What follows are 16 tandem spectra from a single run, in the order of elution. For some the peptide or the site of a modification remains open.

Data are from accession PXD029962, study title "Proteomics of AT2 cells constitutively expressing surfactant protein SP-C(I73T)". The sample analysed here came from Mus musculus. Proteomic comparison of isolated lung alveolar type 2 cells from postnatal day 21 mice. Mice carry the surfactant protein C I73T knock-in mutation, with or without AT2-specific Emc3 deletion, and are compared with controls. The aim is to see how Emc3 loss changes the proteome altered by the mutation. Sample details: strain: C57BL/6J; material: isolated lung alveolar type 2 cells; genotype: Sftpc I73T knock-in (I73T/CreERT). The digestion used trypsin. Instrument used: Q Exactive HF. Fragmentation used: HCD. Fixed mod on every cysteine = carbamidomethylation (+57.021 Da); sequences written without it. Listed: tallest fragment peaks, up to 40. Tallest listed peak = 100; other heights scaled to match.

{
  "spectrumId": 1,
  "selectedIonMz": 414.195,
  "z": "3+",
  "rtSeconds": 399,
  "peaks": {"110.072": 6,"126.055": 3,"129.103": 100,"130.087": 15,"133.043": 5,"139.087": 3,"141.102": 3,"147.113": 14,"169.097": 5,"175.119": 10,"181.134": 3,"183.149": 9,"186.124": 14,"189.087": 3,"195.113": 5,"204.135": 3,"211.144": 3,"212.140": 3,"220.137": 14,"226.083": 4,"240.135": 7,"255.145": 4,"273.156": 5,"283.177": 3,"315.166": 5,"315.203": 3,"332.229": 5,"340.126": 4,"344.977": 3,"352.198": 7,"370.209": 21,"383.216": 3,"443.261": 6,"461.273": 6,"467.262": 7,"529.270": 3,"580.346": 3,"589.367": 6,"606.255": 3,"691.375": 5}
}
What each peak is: 129.103 y1-H2O; 130.087 y1-NH3; 133.043 C(cam) immonium; 147.113 y1; 212.140 b2-H2O; 606.255 y5-NH3
Ranked matches:
- KTEVCQTCSK | 0.60
Likely also present: SGKPPLQNNEKEGKK, charge 4, m/z 414.23; its peaks: 273.156 b3; 332.229 y3; 370.209 b4; 461.273 y4; 467.262 b5; 580.346 b6; 589.367 y5

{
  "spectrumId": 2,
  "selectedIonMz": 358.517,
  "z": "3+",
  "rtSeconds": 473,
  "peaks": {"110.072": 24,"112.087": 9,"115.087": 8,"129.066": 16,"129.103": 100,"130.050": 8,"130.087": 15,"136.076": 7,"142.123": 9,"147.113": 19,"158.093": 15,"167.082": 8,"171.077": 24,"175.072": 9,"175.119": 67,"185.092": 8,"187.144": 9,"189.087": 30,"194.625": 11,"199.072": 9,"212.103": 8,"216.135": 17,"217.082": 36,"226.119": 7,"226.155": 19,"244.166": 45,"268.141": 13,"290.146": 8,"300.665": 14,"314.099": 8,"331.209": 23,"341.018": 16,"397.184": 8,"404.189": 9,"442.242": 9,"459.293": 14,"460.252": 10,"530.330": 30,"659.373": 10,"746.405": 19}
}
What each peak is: 112.087 R-NH3 immonium; 158.093 y1-NH3; 175.119 y1; 268.141 b2-NH3; 331.209 y3; 397.184 b3-NH3; 442.242 y4-H2O; 460.252 y4
Ranked matches:
- QREAEEGVR | 0.90

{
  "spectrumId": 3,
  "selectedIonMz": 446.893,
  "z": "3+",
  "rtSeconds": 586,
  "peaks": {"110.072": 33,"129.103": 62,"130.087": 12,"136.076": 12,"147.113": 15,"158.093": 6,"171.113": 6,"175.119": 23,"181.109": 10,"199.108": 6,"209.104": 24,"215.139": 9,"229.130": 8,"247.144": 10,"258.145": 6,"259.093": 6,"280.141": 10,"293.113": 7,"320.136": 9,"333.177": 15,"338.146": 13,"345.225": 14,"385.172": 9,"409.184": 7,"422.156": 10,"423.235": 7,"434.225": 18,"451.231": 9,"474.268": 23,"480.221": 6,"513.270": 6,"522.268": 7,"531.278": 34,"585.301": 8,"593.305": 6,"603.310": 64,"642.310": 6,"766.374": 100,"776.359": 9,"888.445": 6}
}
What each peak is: 110.072 H immonium; 129.103 y1-H2O; 130.087 y1-NH3; 147.113 y1; 209.104 y4-NH3++; 215.139 a2; 258.145 y2-H2O; 280.141 int. AHA; 320.136 int. EAH-H2O; 333.177 y3; 338.146 int. EAH; 385.172 int. PTGE; 409.184 int. EAHA; 423.235 a4; 434.225 y4; 451.231 b4; 513.270 y5-H2O; 522.268 b5; 531.278 y5; 593.305 b6; 642.310 y6-NH3; 888.445 y9
Ranked matches:
- IEAHAASQPTGEK | 0.99
Likely also present: KYEEVAR, charge 2, m/z 447.74; its peaks: 175.119 y1; 345.225 y3; 474.268 y4; 603.310 y5; 766.374 y6

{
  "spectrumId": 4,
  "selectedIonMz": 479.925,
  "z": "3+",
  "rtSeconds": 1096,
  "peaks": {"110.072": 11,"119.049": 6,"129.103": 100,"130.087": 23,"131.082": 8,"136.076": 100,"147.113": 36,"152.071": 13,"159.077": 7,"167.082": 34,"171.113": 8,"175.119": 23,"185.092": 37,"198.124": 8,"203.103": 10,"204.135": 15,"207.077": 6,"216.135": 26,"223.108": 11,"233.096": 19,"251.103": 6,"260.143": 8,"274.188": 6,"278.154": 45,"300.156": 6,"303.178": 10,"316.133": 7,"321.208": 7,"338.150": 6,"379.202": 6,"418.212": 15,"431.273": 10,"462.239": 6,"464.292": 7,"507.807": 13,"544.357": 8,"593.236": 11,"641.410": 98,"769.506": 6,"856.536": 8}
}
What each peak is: 136.076 Y immonium; 175.119 y1; 233.096 a2; 303.178 y3; 321.208 y6++; 431.273 y4; 464.292 y9++; 507.807 y10++; 544.357 y5; 641.410 y6; 769.506 y7; 856.536 y8
Ranked matches:
- EMYSASKPLKGAR | 0.99

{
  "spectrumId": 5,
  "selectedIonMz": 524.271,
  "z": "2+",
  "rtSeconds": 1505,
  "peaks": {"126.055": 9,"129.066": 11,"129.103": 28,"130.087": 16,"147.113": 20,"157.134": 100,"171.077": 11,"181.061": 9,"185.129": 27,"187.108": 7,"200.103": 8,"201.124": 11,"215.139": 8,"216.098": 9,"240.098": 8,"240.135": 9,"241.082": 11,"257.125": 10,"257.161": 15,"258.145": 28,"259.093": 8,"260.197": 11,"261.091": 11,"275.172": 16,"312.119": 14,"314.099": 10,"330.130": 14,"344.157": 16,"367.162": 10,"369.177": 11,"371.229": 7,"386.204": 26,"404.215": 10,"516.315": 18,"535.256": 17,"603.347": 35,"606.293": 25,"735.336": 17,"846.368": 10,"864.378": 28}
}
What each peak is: 129.103 y1-H2O; 130.087 y1-NH3; 147.113 y1; 260.197 y2; 314.099 b3-H2O; 371.229 y3-NH3; 516.315 y5; 603.347 y6
Ranked matches:
- ESDLSGAQIK | 0.90
Likely also present: ALEEAMEQK, charge 2, m/z 524.75; its peaks: 185.129 b2; 275.172 y2; 404.215 y3; 535.256 y4; 606.293 y5; 735.336 y6; 864.378 y7

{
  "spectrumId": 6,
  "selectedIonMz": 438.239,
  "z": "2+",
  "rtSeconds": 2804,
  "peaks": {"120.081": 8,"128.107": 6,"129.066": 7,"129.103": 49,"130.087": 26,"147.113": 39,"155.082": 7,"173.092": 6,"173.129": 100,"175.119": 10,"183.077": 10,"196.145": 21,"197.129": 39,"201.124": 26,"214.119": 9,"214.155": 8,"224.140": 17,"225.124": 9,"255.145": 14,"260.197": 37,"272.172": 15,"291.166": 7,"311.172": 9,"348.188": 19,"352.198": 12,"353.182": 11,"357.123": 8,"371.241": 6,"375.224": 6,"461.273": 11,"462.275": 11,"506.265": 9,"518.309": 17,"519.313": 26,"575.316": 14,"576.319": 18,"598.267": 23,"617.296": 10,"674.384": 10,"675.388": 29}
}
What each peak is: 129.103 y1-H2O; 130.087 y1-NH3; 147.113 y1; 214.155 a2; 224.140 b2-H2O; 225.124 b2-NH3; 260.197 y2; 352.198 b3-H2O; 353.182 b3-NH3; 375.224 y3; 506.265 y4; 598.267 b5-H2O; 617.296 y5-NH3
Ranked matches:
- QLQMDIK | 0.99

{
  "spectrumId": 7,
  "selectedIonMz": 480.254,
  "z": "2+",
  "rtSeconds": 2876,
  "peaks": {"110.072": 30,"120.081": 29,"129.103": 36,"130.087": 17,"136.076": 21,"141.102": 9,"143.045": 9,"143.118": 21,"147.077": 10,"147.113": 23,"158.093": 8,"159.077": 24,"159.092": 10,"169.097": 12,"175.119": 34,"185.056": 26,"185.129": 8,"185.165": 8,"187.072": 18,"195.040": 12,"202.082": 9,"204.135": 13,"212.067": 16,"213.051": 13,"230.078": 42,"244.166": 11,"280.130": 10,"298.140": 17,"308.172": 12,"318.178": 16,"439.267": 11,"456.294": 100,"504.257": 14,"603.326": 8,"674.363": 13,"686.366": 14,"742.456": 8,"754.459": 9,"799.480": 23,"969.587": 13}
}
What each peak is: 129.103 y1-H2O; 130.087 y1-NH3; 147.113 y1; 159.077 a2; 159.092 W immonium; 187.072 b2; 204.135 y2; 318.178 y3; 504.257 y4; 603.326 y5; 674.363 y6
Ranked matches:
- DAVAVWNGK | 0.99

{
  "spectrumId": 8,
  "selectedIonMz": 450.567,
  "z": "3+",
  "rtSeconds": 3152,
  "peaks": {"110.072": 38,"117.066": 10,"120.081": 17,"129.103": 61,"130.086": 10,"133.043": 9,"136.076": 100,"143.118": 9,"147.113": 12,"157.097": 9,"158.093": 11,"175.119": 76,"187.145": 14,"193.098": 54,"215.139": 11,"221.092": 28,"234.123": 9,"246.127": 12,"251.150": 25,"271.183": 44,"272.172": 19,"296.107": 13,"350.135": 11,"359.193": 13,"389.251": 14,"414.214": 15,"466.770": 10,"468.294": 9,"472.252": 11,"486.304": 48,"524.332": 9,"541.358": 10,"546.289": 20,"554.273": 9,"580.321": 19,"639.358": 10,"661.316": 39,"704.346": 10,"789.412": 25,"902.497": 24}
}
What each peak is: 110.072 H immonium; 136.076 Y immonium; 158.093 y1-NH3; 175.119 y1; 234.123 b4-H2O++; 251.150 b2; 389.251 y3; 414.214 b3; 468.294 y4-H2O; 486.304 y4; 554.273 b5-H2O
Ranked matches:
- LHYASYEPTIR | 0.99
Likely also present: VGYELKDEIER, charge 3, m/z 450.90; its peaks: 157.097 b2; 546.289 y4; 661.316 y5; 789.412 y6; 902.497 y7

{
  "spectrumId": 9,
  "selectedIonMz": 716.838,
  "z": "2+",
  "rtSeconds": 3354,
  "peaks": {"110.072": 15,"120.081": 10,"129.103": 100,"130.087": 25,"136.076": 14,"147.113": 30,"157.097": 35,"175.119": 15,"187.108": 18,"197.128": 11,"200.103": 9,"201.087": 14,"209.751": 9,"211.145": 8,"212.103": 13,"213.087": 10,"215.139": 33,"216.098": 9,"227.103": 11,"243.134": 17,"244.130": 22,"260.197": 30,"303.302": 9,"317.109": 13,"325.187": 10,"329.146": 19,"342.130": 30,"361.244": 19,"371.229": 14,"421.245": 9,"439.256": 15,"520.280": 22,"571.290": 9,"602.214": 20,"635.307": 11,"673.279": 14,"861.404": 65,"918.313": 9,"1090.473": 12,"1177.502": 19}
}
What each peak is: 129.103 a2; 130.087 y1-NH3; 147.113 y1; 157.097 b2; 187.108 int. VS; 213.087 int. DP; 215.139 int. EI-CO; 227.103 int. PE; 243.134 int. EI; 244.130 int. GVS; 260.197 y2; 317.109 int. SGGD; 325.187 b4-H2O; 342.130 int. DPE; 371.229 y3-H2O; 520.280 y4; 602.214 int. PEDME; 635.307 y5; 861.404 y7; 1090.473 y10; 1177.502 y11
Ranked matches:
- VGVSGGDPEDMEIK | 0.99

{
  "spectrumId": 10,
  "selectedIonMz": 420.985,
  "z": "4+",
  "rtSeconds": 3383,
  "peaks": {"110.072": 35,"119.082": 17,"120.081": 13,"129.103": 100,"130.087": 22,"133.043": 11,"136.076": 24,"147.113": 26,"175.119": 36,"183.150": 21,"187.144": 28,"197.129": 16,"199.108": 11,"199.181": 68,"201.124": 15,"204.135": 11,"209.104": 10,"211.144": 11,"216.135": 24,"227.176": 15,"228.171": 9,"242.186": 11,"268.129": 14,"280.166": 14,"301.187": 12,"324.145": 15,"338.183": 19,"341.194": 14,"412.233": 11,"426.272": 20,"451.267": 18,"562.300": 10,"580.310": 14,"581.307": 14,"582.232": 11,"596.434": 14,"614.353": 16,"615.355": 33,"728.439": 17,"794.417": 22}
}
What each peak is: 110.072 H immonium; 129.103 y1-H2O; 130.087 y1-NH3; 133.043 C(cam) immonium; 147.113 y1; 204.135 y2; 341.194 y3; 412.233 y4; 794.417 y8
Ranked matches:
- TCTLGIIKPDAVAHGK | 0.90

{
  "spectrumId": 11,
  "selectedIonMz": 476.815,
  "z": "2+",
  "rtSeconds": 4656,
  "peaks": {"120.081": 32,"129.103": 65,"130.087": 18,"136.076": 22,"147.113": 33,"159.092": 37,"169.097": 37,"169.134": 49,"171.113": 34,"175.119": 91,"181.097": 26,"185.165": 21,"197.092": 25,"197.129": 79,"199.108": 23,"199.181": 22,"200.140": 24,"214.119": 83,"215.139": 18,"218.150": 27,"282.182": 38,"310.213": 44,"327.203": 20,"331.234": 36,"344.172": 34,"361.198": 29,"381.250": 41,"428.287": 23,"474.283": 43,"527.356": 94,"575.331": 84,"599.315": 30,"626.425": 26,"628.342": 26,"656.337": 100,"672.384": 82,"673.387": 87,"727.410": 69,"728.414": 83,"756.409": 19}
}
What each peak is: 129.103 y1-H2O; 130.087 y1-NH3; 147.113 y1; 197.092 b2-NH3; 200.140 y2-H2O; 214.119 b2; 218.150 y2; 310.213 int. IVP; 327.203 b3; 331.234 y3; 381.250 int. PVIA; 527.356 y5; 626.425 y6
Ranked matches:
- VNIVPVIAK | 0.99
Likely also present: IAREEGVPTLWR, charge 3, m/z 476.27; its peaks: 175.119 y1; 361.198 y2; 474.283 y3; 575.331 y4; 599.315 b5; 656.337 b6; 672.384 y5

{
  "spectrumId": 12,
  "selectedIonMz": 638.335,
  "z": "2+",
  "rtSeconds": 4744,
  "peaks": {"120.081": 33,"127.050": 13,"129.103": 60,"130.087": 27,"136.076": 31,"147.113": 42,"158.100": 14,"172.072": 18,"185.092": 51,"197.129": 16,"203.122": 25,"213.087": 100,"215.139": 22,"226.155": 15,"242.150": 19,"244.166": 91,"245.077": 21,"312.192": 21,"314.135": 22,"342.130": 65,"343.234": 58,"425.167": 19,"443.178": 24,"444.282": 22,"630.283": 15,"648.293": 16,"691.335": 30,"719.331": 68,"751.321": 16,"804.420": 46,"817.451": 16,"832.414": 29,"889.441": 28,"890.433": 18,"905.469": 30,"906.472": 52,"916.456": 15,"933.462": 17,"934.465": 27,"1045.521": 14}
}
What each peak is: 129.103 y1-H2O; 130.087 y1-NH3; 147.113 y1; 172.072 b2; 343.234 y3; 444.282 y4; 817.451 y7
Ranked matches:
- GNSSLEMLTPVK | 0.90

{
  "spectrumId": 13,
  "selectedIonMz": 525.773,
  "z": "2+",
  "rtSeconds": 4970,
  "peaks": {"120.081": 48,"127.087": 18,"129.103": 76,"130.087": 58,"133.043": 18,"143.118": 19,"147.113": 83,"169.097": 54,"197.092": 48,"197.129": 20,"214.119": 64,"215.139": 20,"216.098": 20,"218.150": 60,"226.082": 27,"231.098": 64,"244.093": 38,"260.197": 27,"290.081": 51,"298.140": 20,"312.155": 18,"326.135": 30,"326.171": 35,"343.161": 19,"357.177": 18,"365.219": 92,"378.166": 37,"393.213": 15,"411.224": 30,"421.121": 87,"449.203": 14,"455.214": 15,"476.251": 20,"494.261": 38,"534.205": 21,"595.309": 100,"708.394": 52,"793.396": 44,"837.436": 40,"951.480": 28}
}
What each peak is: 129.103 y1-H2O; 130.087 y1-NH3; 133.043 C(cam) immonium; 147.113 y1; 260.197 y2; 793.396 y6
Ranked matches:
- SGICEMILK | 0.90

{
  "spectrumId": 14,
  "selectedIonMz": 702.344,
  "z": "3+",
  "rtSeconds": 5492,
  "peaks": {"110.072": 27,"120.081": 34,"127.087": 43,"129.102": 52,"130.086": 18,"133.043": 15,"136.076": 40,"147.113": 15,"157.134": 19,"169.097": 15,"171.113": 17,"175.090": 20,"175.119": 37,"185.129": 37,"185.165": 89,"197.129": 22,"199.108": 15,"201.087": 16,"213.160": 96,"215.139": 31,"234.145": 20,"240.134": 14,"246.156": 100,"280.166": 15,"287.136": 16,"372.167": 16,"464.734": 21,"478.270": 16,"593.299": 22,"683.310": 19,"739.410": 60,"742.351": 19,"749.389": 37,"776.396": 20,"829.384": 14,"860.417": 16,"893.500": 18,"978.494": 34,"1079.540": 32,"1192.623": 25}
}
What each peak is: 110.072 H immonium; 129.102 y1-H2O; 130.086 y1-NH3; 133.043 C(cam) immonium; 136.076 Y immonium; 147.113 y1; 157.134 a2; 185.129 b2; 776.396 y6
Ranked matches:
- LAVVDENDTCLVYDIHTK | 0.60

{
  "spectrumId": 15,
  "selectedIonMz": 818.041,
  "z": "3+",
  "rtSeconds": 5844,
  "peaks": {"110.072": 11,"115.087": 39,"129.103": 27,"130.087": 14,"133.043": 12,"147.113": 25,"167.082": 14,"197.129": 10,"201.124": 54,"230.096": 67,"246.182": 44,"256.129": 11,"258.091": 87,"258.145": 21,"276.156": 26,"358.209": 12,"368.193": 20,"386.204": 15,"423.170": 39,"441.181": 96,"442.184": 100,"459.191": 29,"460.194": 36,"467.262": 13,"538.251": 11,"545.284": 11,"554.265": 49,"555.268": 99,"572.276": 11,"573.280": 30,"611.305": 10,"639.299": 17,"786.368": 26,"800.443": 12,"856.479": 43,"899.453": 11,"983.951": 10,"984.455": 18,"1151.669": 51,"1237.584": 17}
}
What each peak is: 110.072 H immonium; 129.103 y1-H2O; 130.087 y1-NH3; 133.043 C(cam) immonium; 147.113 y1; 201.124 a2; 258.145 y2-H2O; 276.156 y2; 538.251 y4; 639.299 y5; 786.368 y6; 899.453 y7; 983.951 y18++; 984.455 y18++ iso1; 1237.584 y11
Ranked matches:
- DLPCPGTCSVQGGSHIFTFDEK | 0.90

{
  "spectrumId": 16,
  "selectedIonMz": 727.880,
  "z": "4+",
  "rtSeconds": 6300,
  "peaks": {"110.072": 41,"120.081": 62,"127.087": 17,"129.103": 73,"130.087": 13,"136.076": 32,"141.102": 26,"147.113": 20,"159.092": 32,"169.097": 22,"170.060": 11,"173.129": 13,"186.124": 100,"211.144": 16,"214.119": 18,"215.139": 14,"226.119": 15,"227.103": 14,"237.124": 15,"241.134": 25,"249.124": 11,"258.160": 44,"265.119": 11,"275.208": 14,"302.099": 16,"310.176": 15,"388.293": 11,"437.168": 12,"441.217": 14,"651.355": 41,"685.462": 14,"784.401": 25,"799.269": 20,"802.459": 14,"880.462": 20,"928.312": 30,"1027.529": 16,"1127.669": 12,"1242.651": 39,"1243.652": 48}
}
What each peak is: 110.072 H immonium; 129.103 y1-H2O; 130.087 y1-NH3; 136.076 Y immonium; 147.113 y1; 186.124 a2; 214.119 b2; 275.208 y2; 302.099 int. ADD; 388.293 y3; 685.462 y6; 1127.669 y10
Ranked matches:
- NVADDYIHTAACLHSLALEEPTVIKK | 0.60